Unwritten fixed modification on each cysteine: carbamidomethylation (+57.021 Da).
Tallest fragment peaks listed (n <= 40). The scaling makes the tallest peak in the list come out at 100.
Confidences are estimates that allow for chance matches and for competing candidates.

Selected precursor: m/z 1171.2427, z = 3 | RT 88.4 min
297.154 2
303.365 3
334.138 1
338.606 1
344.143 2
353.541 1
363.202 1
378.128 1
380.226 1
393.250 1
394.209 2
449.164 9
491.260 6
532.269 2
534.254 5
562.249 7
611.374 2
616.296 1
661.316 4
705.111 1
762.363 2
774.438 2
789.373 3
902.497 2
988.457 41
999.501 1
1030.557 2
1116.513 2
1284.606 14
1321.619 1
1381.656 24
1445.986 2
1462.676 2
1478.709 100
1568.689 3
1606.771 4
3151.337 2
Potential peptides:
1) AFDDIVQPIISSLYQQSGAPPPAQPETERDEL | 0.90
Modified residues: none
Calculated mass: 3510.7155 Da
Precursor mass error: -2.6 ppm
Intensity explained: 90%
Taxon: Schistosoma mansoni
Order taken from the database: A1-D3, P8-I9, I10-S17, G18-A19, P22-A23, P25-E26, T27-E28, R29-L32
Peak assignments:
* 1478.71 = y13
* 988.46 = y8
* 1381.66 = y12
* 1284.61 = y11
* 449.16 = b4
* 562.25 = b5
* 491.26 = internal-PPPAQ
* 534.25 = a5
* 1606.77 = y15
* 661.32 = b6
* 789.37 = b7
* 1116.51 = y9
* 532.27 = y4
* 762.36 = y6
* 344.14 = internal-DDI
* 611.37 = internal-PIISSL
* 394.21 = internal-PPAQ
* 297.15 = internal-PAQ
* 334.14 = b3
* 378.13 = internal-FDD
* 999.50 = b9
* 363.20 = internal-APPP

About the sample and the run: The sample material stems from Schistosoma mansoni. The sample: material: esophageal fragment of adult worm; time: adult, 45 days after mouse infection. Protease for the digest: trypsin. Which instrument? Q Exactive HF.